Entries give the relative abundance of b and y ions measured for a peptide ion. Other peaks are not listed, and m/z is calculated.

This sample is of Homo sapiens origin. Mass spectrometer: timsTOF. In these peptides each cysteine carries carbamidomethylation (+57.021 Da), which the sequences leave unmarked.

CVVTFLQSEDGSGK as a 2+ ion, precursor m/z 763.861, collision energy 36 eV
260.1064  80 "b2"
359.1747  38 "b3"
460.2224  100 "b4"
463.2147  39 "y5"
592.2573  20 "y6"
607.2908  33 "b5"
679.2893  68 "y7"
720.3749  33 "b6"
807.3479  59 "y8"
848.4335  64 "b7"
920.4319  98 "y9"
935.4655  33 "b8"
1064.5081  59 "b9"
1067.5004  53 "y10"
1168.5481  83 "y11"
1267.6165  41 "y12"
1366.6849  17 "y13"

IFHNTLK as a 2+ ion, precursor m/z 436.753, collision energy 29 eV
260.1969  14 "y2"
361.2445  16 "y3"
398.2187  24 "b3"
475.2875  42 "y4"
512.2616  17 "b4"
612.3464  90 "y5"
613.3093  17 "b5"
759.4148  100 "y6"

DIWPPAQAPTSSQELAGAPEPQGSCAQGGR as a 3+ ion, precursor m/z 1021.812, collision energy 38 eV
622.2778  100 "y12^2+"
735.3203  56 "y7"
778.3677  37 "y16^2+"
976.4887  38 "b9"
1017.4531  56 "y10"
1243.5485  32 "y12"

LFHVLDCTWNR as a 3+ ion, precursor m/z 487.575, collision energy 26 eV
261.1598  47 "b2"
289.1619  53 "y2"
398.2187  89 "b3"
475.2412  58 "y3"
493.7419  100 "b8^2+"
497.2871  73 "b4"
576.2889  57 "y4"
600.7826  53 "y9^2+"
610.3712  35 "b5"
674.3168  33 "y10^2+"
725.3981  47 "b6"
736.3195  32 "y5"
885.4287  41 "b7"
986.4764  47 "b8"

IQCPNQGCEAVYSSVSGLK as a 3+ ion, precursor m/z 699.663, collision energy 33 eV
402.1806  77 "b3"
590.3508  64 "y6"
613.2762  28 "b5"
677.3828  53 "y7"
741.3348  81 "b6"
799.8776  95 "y15^2+"
840.4462  44 "y8"
939.5146  100 "y9"
1010.5517  69 "y10"
1139.5942  44 "y11"
1158.4667  37 "b10"
1257.5350  30 "b11"

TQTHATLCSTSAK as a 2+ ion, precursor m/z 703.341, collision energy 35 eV
230.1135  49 "b2"
406.2296  76 "y4"
468.2201  79 "b4"
539.2573  54 "b5"
640.3049  50 "b6"
653.2923  37 "y6"
753.3890  93 "b7"
766.3763  100 "y7"
867.4241  35 "y8"
913.4196  27 "b8"
938.4612  66 "y9"
1000.4517  88 "b9"
1075.5200  79 "y10"
1176.5677  71 "y11"

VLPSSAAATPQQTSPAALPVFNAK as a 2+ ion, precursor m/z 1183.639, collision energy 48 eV
479.2613  82 "y4"
626.3508  100 "b7"
675.3824  39 "y6"
697.3879  76 "b8"
788.4665  97 "y7"
798.4356  57 "b9"
859.5036  50 "y8"
1027.5935  25 "y10"
1114.6255  30 "y11"
1568.8431  47 "y15"
1578.8123  34 "b17"
1669.8907  50 "y16"

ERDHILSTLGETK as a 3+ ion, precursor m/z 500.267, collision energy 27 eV
269.6221  87 "b4^2+"
326.1641  46 "b5^2+"
424.7398  36 "y8^2+"
426.2221  38 "b7^2+"
434.2245  33 "y4"
533.2880  26 "b9^2+"
538.2368  100 "b4"
547.3086  53 "y5"
561.7988  37 "b10^2+"
648.3563  29 "y6"
651.3209  59 "b5"
735.3883  55 "y7"
764.4050  41 "b6"
848.4724  36 "y8"
961.5565  26 "y9"

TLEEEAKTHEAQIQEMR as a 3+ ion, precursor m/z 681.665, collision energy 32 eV
215.1390  11 "b2"
306.1594  38 "y2"
338.6760  10 "y5^2+"
344.1816  36 "b3"
435.2020  54 "y3"
473.2242  37 "b4"
502.7451  20 "y8^2+"
520.2563  25 "b9^2+"
563.2606  100 "y4"
571.2746  25 "y9^2+"
584.7776  50 "b10^2+"
602.2668  15 "b5"
620.2962  25 "b11^2+"
621.7984  28 "y10^2+"
673.3039  14 "b6"
676.3447  39 "y5"
684.3255  29 "b12^2+"
685.8459  21 "y11^2+"
721.3644  33 "y12^2+"
740.8676  21 "b13^2+"
785.8857  20 "y13^2+"
801.3989  7 "b7"
804.4033  32 "y6"
850.4070  99 "y14^2+"
869.4182  23 "b15^2+"
875.4404  26 "y7"
902.4465  18 "b8"
914.9283  79 "y15^2+"
934.9384  19 "b16^2+"
971.4704  28 "y16^2+"
1004.4830  52 "y8"
1039.5055  10 "b9"
1141.5419  32 "y9"
1168.5481  12 "b10"
1239.5852  8 "b11"
1242.5896  25 "y10"
1367.6438  15 "b12"

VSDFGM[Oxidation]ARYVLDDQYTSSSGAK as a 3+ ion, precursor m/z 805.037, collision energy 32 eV
628.3106  19 "b11^2+"
800.3785  28 "y8"
807.3669  66 "b14^2+"
939.4224  100 "b16^2+"
982.9384  92 "b17^2+"
982.9545  82 "y18^2+"
1043.4640  46 "y10"
1056.4888  55 "y19^2+"
1142.5299  86 "b10"

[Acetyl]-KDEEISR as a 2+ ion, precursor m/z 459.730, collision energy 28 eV
286.1397  31 "b2"
375.2350  23 "y3"
415.1823  12 "b3"
504.2776  27 "y4"
544.2249  15 "b4"
633.3203  100 "y5"
748.3472  46 "y6"